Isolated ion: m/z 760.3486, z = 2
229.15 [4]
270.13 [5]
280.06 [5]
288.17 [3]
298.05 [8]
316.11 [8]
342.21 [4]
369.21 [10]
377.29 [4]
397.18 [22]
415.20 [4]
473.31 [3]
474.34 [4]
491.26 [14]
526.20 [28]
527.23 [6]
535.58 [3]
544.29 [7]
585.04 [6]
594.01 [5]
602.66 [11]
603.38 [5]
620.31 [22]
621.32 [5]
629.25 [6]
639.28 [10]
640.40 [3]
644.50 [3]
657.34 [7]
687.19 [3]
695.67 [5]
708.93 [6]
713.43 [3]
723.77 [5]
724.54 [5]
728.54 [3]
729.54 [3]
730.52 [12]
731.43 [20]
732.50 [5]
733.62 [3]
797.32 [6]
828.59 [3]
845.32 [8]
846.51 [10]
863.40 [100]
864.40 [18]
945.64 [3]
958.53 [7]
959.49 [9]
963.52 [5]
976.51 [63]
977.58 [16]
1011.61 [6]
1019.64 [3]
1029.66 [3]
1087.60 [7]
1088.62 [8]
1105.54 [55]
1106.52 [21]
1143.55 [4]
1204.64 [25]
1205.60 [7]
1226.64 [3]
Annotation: {"377.29": "y3", "491.26": "y4", "620.31": "y5", "863.40": "y7", "976.51": "y8", "1105.54": "y9", "1204.64": "y10", "602.66": "y10++", "316.11": "b2", "415.20": "b3", "544.29": "b4", "657.34": "b5", "1143.55": "b9", "473.31": "y4-H2O", "474.34": "y4-NH3", "731.43": "y6-NH3", "845.32": "y7-H2O", "958.53": "y8-H2O", "959.49": "y8-NH3", "1087.60": "y9-H2O", "298.05": "b2-H2O", "397.18": "b3-H2O", "526.20": "b4-H2O", "639.28": "b5-H2O", "1011.61": "b8-H2O", "1226.64": "b10-H2O", "288.17": "a2", "621.32": "y5 iso1", "640.40": "b5-H2O iso1", "732.50": "y6-NH3 iso1", "864.40": "y7 iso1", "977.58": "y8 iso1", "1106.52": "y9 iso1", "1205.60": "y10 iso1"}
Plausible peptides:
* EWVELDQENTEK [0.99]
Mods: none; Formula: C65H98N16O26; Monoisotopic mass: 1518.6838 Da; Precursor mass error: -0.8 ppm; Cleavages seen: 7 of 11; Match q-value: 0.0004; Protein: Probable transcriptional regulatory protein mhp472 (mhp472, Q9RGC3); Protein positions: 207-218; Protein's organism: Mesomycoplasma hyopneumoniae; Precursor neutral mass: 1518.683 Da; Order taken from the database: E1-W2, D6-Q7, T10-K12

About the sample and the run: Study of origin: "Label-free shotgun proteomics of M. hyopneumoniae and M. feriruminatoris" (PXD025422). The study's record names Mesomycoplasma hyopneumoniae 232 and Mycoplasma feriruminatoris. Washed cell pellets lysed in urea or SDS (FASP) buffer, reduced, alkylated, digested with Lys-C then trypsin, C18 desalted; nanoLC C18 120 min gradient on LTQ-Orbitrap Velos Pro, positive DDA top-20 CID. Sample details: strain: 232; material: cells; medium: Hayflick medium without glucose with 0.5% sodium pyruvate; time: 48 h growth. Peptides were produced with trypsin as the protease. The peptide ions were fragmented by CID; the mass spectrometer was LTQ Orbitrap Velos. Low-resolution MS/MS; allow 0.5 m/z on fragment masses.